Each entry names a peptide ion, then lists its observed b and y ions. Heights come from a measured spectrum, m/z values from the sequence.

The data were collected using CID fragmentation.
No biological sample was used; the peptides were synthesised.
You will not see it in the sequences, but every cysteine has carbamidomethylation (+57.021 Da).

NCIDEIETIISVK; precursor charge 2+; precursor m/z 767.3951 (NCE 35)
246.181 / 3 = y2
275.081 / 25 = b2
333.213 / 23 = y3
388.165 / 25 = b3
395.239 / 1 = y7^2
446.297 / 23 = y4
503.192 / 9 = b4
516.303 / 1 = y9^2
559.381 / 12 = y5
630.358 / 3 = y11^2
632.234 / 29 = b5
660.429 / 25 = y6
710.374 / 20 = y12^2
745.319 / 46 = b6
789.472 / 52 = y7
874.361 / 6 = b7
902.556 / 36 = y8
975.409 / 4 = b8
1031.598 / 22 = y9
1088.493 / 13 = b9
1146.625 / 100 = y10
1201.577 / 23 = b10
1259.709 / 58 = y11
1288.609 / 4 = b11
1387.677 / 3 = b12

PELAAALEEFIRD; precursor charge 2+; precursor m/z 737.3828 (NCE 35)
227.103 / 6 = b2
290.146 / 11 = y2
340.187 / 14 = b3
403.230 / 7 = y3
411.224 / 10 = b4
482.261 / 10 = b5
532.275 / 1 = y9^2
550.298 / 15 = y4
553.298 / 21 = b6
624.335 / 3 = y11^2
666.382 / 16 = b7
670.864 / 100 = b12^2
679.341 / 21 = y5
795.425 / 9 = b8
808.384 / 37 = y6
921.468 / 40 = y7
924.467 / 10 = b9
992.505 / 39 = y8
1063.542 / 32 = y9
1071.536 / 9 = b10
1134.579 / 19 = y10
1184.620 / 13 = b11
1247.663 / 16 = y11
1340.721 / 1 = b12
1376.706 / 2 = y12

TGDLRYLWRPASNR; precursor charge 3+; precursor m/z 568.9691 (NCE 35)
175.119 / 4 = y1
224.119 / 1 = y4^2
272.646 / 7 = y5^2
274.103 / 6 = b3
289.162 / 1 = y2
350.696 / 4 = y6^2
376.194 / 3 = y3
387.187 / 1 = b4
410.222 / 1 = b7^2
443.736 / 7 = y7^2
447.231 / 4 = y4
500.278 / 7 = y8^2
503.261 / 4 = b8^2
543.289 / 14 = b5
544.284 / 100 = y5
581.809 / 48 = y9^2
629.838 / 9 = b10^2
665.357 / 3 = b11^2
700.385 / 4 = y6
706.352 / 2 = b6
708.873 / 15 = b12^2
716.402 / 2 = y11^2
765.894 / 37 = b13^2
802.426 / 1 = y13^2
819.436 / 10 = b7
886.464 / 1 = y7
1005.515 / 6 = b8
1161.616 / 1 = b9
1162.612 / 1 = y9
1329.706 / 1 = b11
1416.738 / 1 = b12

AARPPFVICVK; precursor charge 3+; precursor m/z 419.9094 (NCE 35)
143.081 / 3 = b2
147.113 / 1 = y1
150.095 / 1 = b3^2
198.621 / 1 = b4^2
203.610 / 1 = y3^2
246.181 / 2 = y2
247.148 / 10 = b5^2
260.152 / 19 = y4^2
299.183 / 3 = b3
309.686 / 32 = y5^2
320.682 / 45 = b6^2
370.216 / 100 = b7^2
383.220 / 1 = y6^2
396.235 / 3 = b4
406.212 / 21 = y3
426.758 / 5 = b8^2
431.746 / 1 = y7^2
480.273 / 3 = y8^2
493.288 / 1 = b5
506.773 / 2 = b9^2
519.296 / 88 = y4
556.308 / 2 = b10^2
558.323 / 51 = y9^2
593.842 / 15 = y10^2
618.364 / 52 = y5
640.357 / 43 = b6
739.425 / 13 = b7
765.433 / 4 = y6
852.509 / 1 = b8
862.486 / 1 = y7
959.538 / 1 = y8

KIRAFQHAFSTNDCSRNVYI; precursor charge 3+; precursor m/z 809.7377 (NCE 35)
235.166 / 2 = b4^2
242.186 / 3 = b2
295.165 / 19 = y2
308.700 / 1 = b5^2
376.208 / 6 = y6^2
394.234 / 9 = y3
398.287 / 8 = b3
441.259 / 10 = b7^2
456.224 / 9 = y7^2
469.325 / 3 = b4
476.777 / 54 = b8^2
508.277 / 8 = y4
550.312 / 60 = b9^2
616.393 / 15 = b5
621.283 / 15 = y10^2
644.352 / 76 = b11^2
664.378 / 16 = y5
664.799 / 16 = y11^2
701.373 / 32 = b12^2
738.333 / 10 = y12^2
751.410 / 42 = y6
758.886 / 57 = b13^2
842.381 / 14 = y14^2
881.510 / 16 = b7
882.418 / 20 = b15^2
906.410 / 8 = y15^2
911.440 / 30 = y7
952.548 / 7 = b8
960.468 / 16 = b16^2
979.944 / 12 = y16^2
1015.463 / 12 = y17^2
1017.490 / 42 = b17^2
1026.467 / 28 = y8
1067.024 / 100 = b18^2
1093.513 / 24 = y18^2
1099.616 / 9 = b9
1140.510 / 41 = y9
1150.055 / 50 = y19^2
1186.648 / 6 = b10
1241.558 / 22 = y10
1287.696 / 1 = b11
1328.590 / 24 = y11
1401.739 / 1 = b12
1475.658 / 11 = y12
1516.766 / 1 = b13
1546.695 / 4 = y13

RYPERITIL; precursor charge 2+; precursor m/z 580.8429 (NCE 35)
245.186 / 8 = y2
308.213 / 1 = y5^2
320.172 / 21 = b2
346.234 / 2 = y3
351.688 / 36 = b5^2
372.734 / 1 = y6^2
408.230 / 7 = b6^2
417.224 / 5 = b3
421.261 / 5 = y7^2
458.754 / 64 = b7^2
502.792 / 18 = y8^2
515.296 / 88 = b8^2
546.267 / 58 = b4
615.419 / 58 = y5
702.368 / 6 = b5
744.461 / 3 = y6
815.452 / 1 = b6
841.514 / 100 = y7
916.500 / 7 = b7
1004.578 / 70 = y8
1029.584 / 6 = b8